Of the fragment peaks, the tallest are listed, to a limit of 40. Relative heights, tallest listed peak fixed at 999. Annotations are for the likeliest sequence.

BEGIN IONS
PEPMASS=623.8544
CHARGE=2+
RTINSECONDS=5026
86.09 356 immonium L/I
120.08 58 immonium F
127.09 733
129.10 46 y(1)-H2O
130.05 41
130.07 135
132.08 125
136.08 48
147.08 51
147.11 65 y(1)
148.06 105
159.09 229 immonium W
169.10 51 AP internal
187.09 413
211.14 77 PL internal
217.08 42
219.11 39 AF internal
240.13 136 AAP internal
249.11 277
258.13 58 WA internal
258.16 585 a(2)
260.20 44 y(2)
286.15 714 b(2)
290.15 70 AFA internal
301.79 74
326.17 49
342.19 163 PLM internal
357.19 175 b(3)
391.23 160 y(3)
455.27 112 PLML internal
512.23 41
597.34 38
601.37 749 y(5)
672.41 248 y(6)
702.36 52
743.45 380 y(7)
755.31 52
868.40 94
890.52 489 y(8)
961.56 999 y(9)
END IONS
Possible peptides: {"VWAFAAPLMLK": "99%"}
Molecular formula: C62H95N13O12S | Theoretical neutral mass: 1245.6944 Da | Mass error: -0.1 ppm | Cleavages seen: 8 of 10 | Protein: Uncharacterized protein (SMACR_03336, A0A8S8ZG01) | Location: 1502-1512 | Protein's organism: Sordaria macrospora | Order not shown by the fragments: V1-W2, P7-L8

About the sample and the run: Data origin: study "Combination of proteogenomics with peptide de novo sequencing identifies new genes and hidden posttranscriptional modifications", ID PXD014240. The biological material was derived from Sordaria macrospora. Recorded for this sample: strain: R19027 (wild type); genotype: wild type; genome: PRJNA391581; material: mycelium; time: 7 days; medium: BMM liquid medium; method: trypsin digestion, pH 8. Proteolysis: trypsin.